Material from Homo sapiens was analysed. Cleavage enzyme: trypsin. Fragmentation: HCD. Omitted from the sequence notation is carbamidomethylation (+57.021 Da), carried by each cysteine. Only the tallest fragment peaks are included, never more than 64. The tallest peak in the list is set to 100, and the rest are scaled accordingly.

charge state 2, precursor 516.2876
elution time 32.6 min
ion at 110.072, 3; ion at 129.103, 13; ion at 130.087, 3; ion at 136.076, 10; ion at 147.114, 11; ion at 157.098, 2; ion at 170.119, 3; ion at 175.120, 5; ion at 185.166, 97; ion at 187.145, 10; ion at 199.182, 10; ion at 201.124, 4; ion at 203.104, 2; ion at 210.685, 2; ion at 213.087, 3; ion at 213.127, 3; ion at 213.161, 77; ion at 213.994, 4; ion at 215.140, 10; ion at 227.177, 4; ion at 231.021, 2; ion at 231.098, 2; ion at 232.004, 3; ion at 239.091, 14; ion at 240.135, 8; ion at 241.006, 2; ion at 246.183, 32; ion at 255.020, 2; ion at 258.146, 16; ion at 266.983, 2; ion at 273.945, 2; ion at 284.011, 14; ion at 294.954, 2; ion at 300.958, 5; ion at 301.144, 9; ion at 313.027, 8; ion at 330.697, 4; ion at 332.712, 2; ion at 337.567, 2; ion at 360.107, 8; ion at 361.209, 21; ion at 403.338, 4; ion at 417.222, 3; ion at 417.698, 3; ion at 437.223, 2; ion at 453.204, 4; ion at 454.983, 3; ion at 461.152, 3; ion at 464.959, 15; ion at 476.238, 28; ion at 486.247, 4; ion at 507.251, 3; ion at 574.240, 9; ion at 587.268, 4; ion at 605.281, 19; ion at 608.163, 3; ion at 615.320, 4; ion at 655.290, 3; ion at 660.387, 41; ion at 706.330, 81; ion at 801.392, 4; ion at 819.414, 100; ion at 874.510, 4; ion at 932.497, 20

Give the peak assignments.
819.41,y7
185.17,a2
706.33,y6
213.16,b2
246.18,y2
476.24,y4
361.21,y3
932.50,y8
605.28,y5
129.10,y1-H2O
147.11,y1
187.15,int IT-CO
199.18,int LI-CO
215.14,int IT
360.11,int EN(+0.98)D
587.27,y5-H2O
227.18,int LI
130.09,y1-NH3
213.09,int TE-H2O
461.15,int TEN(+0.98)D
231.10,int TE
203.10,int TE-CO

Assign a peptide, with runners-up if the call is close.
VLITEN(+0.98)DVK (prob. 99%)

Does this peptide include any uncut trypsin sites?
Count: 0.